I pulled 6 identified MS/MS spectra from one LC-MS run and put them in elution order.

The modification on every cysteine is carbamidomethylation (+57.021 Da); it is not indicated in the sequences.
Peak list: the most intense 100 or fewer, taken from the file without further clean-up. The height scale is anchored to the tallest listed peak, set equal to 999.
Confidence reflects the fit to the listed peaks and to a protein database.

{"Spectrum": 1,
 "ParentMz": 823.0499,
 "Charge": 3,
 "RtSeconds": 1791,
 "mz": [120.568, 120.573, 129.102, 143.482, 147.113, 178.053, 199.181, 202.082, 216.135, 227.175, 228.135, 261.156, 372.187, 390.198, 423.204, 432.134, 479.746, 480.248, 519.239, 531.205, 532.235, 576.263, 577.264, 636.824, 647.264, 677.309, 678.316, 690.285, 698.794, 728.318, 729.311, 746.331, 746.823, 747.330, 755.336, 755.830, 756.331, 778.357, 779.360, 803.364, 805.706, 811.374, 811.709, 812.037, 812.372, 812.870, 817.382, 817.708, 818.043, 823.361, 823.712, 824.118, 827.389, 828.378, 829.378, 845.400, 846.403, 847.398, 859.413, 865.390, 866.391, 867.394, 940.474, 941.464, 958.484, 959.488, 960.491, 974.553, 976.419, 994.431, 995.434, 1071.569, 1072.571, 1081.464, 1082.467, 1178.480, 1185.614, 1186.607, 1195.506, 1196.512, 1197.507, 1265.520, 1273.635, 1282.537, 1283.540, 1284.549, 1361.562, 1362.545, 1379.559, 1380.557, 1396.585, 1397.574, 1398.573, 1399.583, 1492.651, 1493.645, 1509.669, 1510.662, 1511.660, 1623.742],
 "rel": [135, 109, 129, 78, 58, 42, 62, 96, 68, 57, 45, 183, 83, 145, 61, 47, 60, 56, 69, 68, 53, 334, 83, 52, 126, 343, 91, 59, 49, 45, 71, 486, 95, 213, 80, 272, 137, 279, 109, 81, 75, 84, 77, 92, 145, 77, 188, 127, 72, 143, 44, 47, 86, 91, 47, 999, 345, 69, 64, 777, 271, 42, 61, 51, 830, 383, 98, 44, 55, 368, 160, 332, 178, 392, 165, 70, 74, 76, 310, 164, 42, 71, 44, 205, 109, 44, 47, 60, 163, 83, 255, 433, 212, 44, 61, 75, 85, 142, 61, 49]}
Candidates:
  SKDSNDVVILNSNSESTTGEENK, probability 99%
Mass error: -3.2 ppm | Bonds covered: 19 of 22 | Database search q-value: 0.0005
Interpreted peaks: {"147.113": "y1", "261.156": "y2", "390.198": "y3", "519.239": "y4", "576.263": "y5", "677.309": "y6", "778.357": "y7", "865.390": "y8", "994.431": "y9", "1081.464": "y10", "1195.506": "y11", "1282.537": "y12", "1396.585": "y13", "698.794": "y13^2", "1509.669": "y14", "755.336": "y14^2", "216.135": "b2", "532.235": "b5", "647.264": "b6", "746.331": "b7", "845.400": "b8", "423.204": "b8^2", "958.484": "b9", "479.746": "b9^2", "1071.569": "b10", "1185.614": "b11", "636.824": "b12^2", "129.102": "y1-H2O", "372.187": "y3-H2O", "976.419": "y9-H2O", "1178.480": "y11-NH3", "1265.520": "y12-NH3", "1379.559": "y13-NH3", "690.285": "y13-NH3^2", "1492.651": "y14-NH3", "746.823": "y14-NH3^2", "803.364": "y15-NH3^2", "728.318": "b7-H2O", "729.311": "b7-NH3", "827.389": "b8-H2O", "828.378": "b8-NH3", "940.474": "b9-H2O", "941.464": "b9-NH3", "817.382": "parent-NH3^3", "199.181": "int(IL-CO)", "202.082": "int(SN)", "227.175": "int(IL)", "228.135": "int(LN)", "432.134": "int(DSND)", "480.248": "b9^2+i", "577.264": "y5+i", "678.316": "y6+i", "747.330": "b7+i", "779.360": "y7+i", "829.378": "b8-NH3+i", "846.403": "b8+i", "866.391": "y8+i", "867.394": "y8+2i", "959.488": "b9+i", "960.491": "b9+2i", "995.434": "y9+i", "1072.571": "b10+i", "1082.467": "y10+i", "1186.607": "b11+i", "1196.512": "y11+i", "1197.507": "y11+2i", "1283.540": "y12+i", "1284.549": "y12+2i", "1380.557": "y13-NH3+i", "1493.645": "y14-NH3+i", "1510.662": "y14+i", "1511.660": "y14+2i"}

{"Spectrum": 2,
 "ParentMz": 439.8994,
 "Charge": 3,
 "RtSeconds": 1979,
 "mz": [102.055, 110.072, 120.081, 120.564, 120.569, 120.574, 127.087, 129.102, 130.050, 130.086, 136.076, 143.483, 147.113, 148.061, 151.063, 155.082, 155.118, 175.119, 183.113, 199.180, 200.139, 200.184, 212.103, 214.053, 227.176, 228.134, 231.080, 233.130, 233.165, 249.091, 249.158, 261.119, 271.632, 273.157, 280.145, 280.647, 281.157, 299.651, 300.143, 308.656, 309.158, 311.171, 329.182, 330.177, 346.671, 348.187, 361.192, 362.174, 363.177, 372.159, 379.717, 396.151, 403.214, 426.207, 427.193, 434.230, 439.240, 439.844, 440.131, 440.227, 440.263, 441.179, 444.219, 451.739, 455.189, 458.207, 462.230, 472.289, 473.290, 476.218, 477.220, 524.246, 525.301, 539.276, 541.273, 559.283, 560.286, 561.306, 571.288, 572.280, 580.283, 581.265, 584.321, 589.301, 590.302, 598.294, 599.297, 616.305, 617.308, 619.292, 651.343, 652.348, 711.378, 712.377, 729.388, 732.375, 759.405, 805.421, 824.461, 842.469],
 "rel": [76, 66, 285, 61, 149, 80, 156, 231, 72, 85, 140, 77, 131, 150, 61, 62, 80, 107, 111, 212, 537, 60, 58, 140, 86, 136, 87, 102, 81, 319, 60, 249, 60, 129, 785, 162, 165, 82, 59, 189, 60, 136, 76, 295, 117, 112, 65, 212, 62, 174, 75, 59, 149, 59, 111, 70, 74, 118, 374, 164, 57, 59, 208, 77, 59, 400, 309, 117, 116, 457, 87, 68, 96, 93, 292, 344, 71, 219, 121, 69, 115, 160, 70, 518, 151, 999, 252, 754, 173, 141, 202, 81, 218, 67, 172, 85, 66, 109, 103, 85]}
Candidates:
  NLTM(ox)ILGPNGSGK, probability 99%
Mass error: +0.4 ppm | Bonds covered: 9 of 12 | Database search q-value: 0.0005
Interpreted peaks: {"147.113": "y1", "348.187": "y4", "462.230": "y5", "559.283": "y6", "280.145": "y6^2", "616.305": "y7", "308.656": "y7^2", "729.388": "y8", "842.469": "y9", "228.134": "b2", "329.182": "b3", "476.218": "b4", "589.301": "b5", "759.405": "b7", "129.102": "y1-H2O", "130.086": "y1-NH3", "273.157": "y3-H2O", "330.177": "y4-H2O", "444.219": "y5-H2O", "541.273": "y6-H2O", "271.632": "y6-NH3^2", "598.294": "y7-H2O", "299.651": "y7-H2O^2", "300.143": "y7-NH3^2", "711.378": "y8-H2O", "824.461": "y9-H2O", "311.171": "b3-H2O", "458.207": "b4-H2O", "525.301": "b5-CH4SO", "571.288": "b5-H2O", "572.280": "b5-NH3", "200.139": "a2", "561.306": "a5", "127.087": "int(GP-CO)", "155.082": "int(GP)", "199.180": "int(IL-CO)", "212.103": "int(PN)", "227.176": "int(IL)", "231.080": "int(TM(ox)-H2O)", "249.091": "int(TM(ox))", "362.174": "int(LTM(ox))", "200.184": "int(IL-CO)+i", "280.647": "y6^2+i", "309.158": "y7^2+i", "363.177": "int(LTM(ox))+i", "477.220": "b4+i", "560.286": "y6+i", "590.302": "b5+i", "599.297": "y7-H2O+i", "617.308": "y7+i", "712.377": "y8-H2O+i"}

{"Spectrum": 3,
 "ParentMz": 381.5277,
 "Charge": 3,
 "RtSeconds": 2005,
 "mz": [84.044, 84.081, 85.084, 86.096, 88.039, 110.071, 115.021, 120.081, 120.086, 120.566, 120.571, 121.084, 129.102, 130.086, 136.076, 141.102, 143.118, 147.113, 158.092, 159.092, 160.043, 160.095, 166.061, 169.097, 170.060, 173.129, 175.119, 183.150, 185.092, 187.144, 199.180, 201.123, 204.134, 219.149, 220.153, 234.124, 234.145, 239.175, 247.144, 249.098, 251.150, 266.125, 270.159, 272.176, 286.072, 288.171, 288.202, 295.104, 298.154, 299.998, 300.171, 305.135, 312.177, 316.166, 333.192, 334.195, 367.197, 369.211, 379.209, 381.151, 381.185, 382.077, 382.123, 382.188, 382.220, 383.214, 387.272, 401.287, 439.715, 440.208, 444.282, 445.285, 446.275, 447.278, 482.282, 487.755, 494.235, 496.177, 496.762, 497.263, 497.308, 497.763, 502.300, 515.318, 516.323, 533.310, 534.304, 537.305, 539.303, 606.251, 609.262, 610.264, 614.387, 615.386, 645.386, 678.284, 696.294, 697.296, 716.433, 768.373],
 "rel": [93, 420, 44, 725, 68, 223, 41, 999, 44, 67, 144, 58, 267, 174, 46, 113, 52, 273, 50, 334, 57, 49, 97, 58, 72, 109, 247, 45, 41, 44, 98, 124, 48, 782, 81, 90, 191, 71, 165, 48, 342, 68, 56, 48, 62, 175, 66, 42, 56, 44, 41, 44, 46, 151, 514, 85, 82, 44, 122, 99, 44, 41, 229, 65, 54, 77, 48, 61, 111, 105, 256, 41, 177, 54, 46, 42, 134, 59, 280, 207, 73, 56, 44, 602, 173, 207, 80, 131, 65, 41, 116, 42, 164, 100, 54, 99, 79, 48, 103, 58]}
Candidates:
  FVQNDGGLHR, probability 95%
Mass error: -1.4 ppm | Bonds covered: 6 of 9 | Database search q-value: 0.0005
Interpreted peaks: {"175.119": "y1", "312.177": "y2", "482.282": "y4", "539.303": "y5", "270.159": "y5^2", "768.373": "y7", "247.144": "b2", "158.092": "y1-NH3", "439.715": "y8-H2O^2", "440.208": "y8-NH3^2", "219.149": "a2", "84.044": "Imm-Q-NH3", "86.096": "Imm-L/I", "88.039": "Imm-D", "110.071": "Imm-H", "120.081": "Imm-F", "220.153": "a2+i"}
Probably mixed in: IHQDDSLWK, charge 3, m/z 381.19; its peaks: y1 147.113, b2 251.150, y2 333.192, b3 379.209, y3 446.275, b4 494.235, y4 533.310, b5 609.262, b6 696.294

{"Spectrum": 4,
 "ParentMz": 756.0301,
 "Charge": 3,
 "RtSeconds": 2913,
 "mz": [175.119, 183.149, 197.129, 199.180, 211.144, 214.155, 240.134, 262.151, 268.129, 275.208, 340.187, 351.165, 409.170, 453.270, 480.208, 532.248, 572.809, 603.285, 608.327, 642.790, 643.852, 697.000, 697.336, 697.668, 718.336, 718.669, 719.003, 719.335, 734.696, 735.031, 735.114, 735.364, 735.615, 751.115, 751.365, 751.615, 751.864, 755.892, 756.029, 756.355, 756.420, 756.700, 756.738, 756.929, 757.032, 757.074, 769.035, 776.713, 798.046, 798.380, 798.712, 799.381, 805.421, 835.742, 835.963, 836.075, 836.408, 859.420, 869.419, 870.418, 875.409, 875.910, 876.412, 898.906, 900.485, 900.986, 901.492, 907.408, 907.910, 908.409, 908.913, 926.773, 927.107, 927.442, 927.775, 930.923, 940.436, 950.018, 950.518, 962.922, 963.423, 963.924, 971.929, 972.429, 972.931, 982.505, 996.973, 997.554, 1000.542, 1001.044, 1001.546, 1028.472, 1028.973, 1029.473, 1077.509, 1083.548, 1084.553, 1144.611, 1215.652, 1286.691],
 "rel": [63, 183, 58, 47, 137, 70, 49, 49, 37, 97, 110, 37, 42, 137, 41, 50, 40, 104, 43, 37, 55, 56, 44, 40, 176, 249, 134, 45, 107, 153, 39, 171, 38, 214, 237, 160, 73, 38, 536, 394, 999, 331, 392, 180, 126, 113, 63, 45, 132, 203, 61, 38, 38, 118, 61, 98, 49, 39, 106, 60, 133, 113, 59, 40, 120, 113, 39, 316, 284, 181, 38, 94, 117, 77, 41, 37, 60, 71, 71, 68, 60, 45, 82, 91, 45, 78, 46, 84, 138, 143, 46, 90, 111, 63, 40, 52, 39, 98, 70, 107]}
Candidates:
  LPIEPNEM(ox)DQTLANM(ox)FDKK, probability 99%
Mass error: +1.2 ppm | Bonds covered: 9 of 18 | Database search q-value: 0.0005
Interpreted peaks: {"275.208": "y2", "869.419": "y7", "982.505": "y8", "1083.548": "y9", "907.408": "y15^2", "971.929": "y16^2", "1028.472": "y17^2", "718.336": "y18^3", "211.144": "b2", "453.270": "b4", "940.436": "b8", "805.421": "y7-CH4SO", "875.409": "y15-CH4SO^2", "962.922": "y16-H2O^2", "183.149": "a2", "734.696": "parent-CH4SO^3", "756.029": "parent^3", "340.187": "int(PIE)", "718.669": "y18^3+i", "719.003": "y18^3+2i", "719.335": "y18^3+3i", "735.031": "parent-CH4SO^3+i", "735.364": "parent-CH4SO^3+2i", "870.418": "y7+i", "875.910": "y15-CH4SO^2+i", "876.412": "y15-CH4SO^2+2i", "907.910": "y15^2+i", "908.409": "y15^2+2i", "908.913": "y15^2+3i", "963.423": "y16-H2O^2+i", "963.924": "y16-H2O^2+2i", "972.429": "y16^2+i", "972.931": "y16^2+2i", "1028.973": "y17^2+i", "1029.473": "y17^2+2i", "1084.553": "y9+i"}

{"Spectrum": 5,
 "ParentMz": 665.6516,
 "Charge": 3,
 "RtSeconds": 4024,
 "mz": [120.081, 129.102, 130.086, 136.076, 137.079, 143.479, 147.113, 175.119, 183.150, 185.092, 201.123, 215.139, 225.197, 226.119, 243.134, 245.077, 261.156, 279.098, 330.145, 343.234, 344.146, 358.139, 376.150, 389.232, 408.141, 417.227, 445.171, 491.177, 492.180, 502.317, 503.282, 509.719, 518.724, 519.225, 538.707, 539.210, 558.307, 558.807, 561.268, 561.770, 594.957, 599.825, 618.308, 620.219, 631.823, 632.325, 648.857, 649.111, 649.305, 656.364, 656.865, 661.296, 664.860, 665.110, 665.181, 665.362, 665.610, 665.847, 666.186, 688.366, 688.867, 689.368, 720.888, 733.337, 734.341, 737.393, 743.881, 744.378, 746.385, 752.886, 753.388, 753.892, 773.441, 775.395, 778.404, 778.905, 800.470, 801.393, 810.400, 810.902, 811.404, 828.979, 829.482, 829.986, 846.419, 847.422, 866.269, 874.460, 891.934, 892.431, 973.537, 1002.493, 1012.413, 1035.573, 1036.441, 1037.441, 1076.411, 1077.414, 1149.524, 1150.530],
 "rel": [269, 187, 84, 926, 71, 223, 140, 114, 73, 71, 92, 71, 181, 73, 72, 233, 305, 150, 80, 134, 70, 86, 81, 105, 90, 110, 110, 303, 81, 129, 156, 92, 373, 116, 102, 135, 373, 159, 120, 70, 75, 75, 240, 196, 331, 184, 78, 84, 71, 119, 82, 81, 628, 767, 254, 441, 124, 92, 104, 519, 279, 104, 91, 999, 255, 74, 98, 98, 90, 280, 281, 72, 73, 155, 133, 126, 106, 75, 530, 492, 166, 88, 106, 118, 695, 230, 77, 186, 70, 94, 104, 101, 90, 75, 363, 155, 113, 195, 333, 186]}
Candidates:
  (pyro)-QTYDELM(ox)RIIDDLENK, probability 99%
Mass error: +1.4 ppm | Bonds covered: 13 of 15 | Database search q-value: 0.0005
Interpreted peaks: {"147.113": "y1", "261.156": "y2", "503.282": "y4", "618.308": "y5", "733.337": "y6", "846.419": "y7", "558.307": "y9^2", "631.823": "y10^2", "688.366": "y11^2", "752.886": "y12^2", "810.400": "y13^2", "891.934": "y14^2", "594.957": "y14^3", "376.150": "b3", "491.177": "b4", "620.219": "b5", "1036.441": "b8", "518.724": "b8^2", "1149.524": "b9", "129.102": "y1-H2O", "130.086": "y1-NH3", "599.825": "y10-CH4SO^2", "656.364": "y11-CH4SO^2", "720.888": "y12-CH4SO^2", "743.881": "y12-H2O^2", "744.378": "y12-NH3^2", "778.404": "y13-CH4SO^2", "801.393": "y13-H2O^2", "358.139": "b3-H2O", "509.719": "b8-H2O^2", "185.092": "a2", "215.139": "int(EL-CO)", "243.134": "int(EL)", "245.077": "int(DE)", "279.098": "int(YD)", "344.146": "int(IDD)", "408.141": "int(YDE)", "417.227": "int(LM(ox)R)", "136.076": "Imm-Y", "137.079": "Imm-Y+i", "492.180": "b4+i", "519.225": "b8^2+i", "558.807": "y9^2+i", "632.325": "y10^2+i", "656.865": "y11-CH4SO^2+i", "688.867": "y11^2+i", "689.368": "y11^2+2i", "734.341": "y6+i", "753.388": "y12^2+i", "753.892": "y12^2+2i", "778.905": "y13-CH4SO^2+i", "810.902": "y13^2+i", "811.404": "y13^2+2i", "847.422": "y7+i", "892.431": "y14^2+i", "1037.441": "b8+i", "1150.530": "b9+i"}

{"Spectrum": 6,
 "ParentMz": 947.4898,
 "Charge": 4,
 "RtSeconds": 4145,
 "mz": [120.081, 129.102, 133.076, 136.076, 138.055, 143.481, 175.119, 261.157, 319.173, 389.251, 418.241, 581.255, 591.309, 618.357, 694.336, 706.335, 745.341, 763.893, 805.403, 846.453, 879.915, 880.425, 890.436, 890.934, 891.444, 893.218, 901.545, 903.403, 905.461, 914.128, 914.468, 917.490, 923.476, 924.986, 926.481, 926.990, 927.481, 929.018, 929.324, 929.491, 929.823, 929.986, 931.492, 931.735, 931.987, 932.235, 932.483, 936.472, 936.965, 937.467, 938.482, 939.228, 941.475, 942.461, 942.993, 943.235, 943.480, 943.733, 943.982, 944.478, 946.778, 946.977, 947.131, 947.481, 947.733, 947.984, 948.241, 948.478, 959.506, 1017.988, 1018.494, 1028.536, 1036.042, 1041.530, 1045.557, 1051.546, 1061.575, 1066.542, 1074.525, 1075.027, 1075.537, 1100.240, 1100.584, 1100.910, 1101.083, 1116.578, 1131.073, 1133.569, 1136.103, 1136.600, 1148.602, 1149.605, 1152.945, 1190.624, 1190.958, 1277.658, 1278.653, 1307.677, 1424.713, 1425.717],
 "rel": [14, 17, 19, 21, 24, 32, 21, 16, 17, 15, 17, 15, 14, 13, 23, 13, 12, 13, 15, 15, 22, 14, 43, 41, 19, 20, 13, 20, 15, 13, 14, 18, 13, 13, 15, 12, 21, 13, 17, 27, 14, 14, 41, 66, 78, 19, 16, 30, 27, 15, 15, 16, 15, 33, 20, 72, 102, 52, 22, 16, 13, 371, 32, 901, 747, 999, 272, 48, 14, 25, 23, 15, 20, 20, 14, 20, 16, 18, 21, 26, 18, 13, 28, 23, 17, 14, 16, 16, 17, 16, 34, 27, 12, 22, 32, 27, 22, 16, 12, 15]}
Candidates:
  AM(ox)NGVTEKDRPSVEEVIYLLAATELVHVDSDKNK, probability 99%
Mass error: +4.1 ppm | Bonds covered: 13 of 33 | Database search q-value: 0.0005
Interpreted peaks: {"261.157": "y2", "389.251": "y3", "591.309": "y5", "706.335": "y6", "805.403": "y7", "942.461": "y8", "1041.530": "y9", "763.893": "y14^2", "1100.240": "y29^3", "879.915": "b16^2", "936.472": "b17^2", "1017.988": "b18^2", "1074.525": "b19^2", "1131.073": "b20^2", "1133.569": "b31^3", "129.102": "y1-H2O", "1277.658": "y23-H2O^2", "942.993": "parent-H2O^4", "943.235": "parent-NH3^4", "947.481": "parent^4", "136.076": "Imm-Y", "943.480": "parent-NH3^4+i", "943.733": "parent-NH3^4+2i", "943.982": "parent-NH3^4+3i", "947.733": "parent^4+i", "947.984": "parent^4+2i", "948.241": "parent^4+3i", "1018.494": "b18^2+i", "1075.027": "b19^2+i", "1075.537": "b19^2+2i", "1100.584": "y29^3+i", "1100.910": "y29^3+2i"}

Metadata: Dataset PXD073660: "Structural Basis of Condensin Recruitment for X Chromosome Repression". Sample from Caenorhabditis elegans. Experimental condition: treatment: BS3 cross-linking; dose: 0.5 mM BS3; extract: in-gel trypsin digest of cross-linked bands. Protease used: trypsin. The instrument in this experiment was Orbitrap Ascend.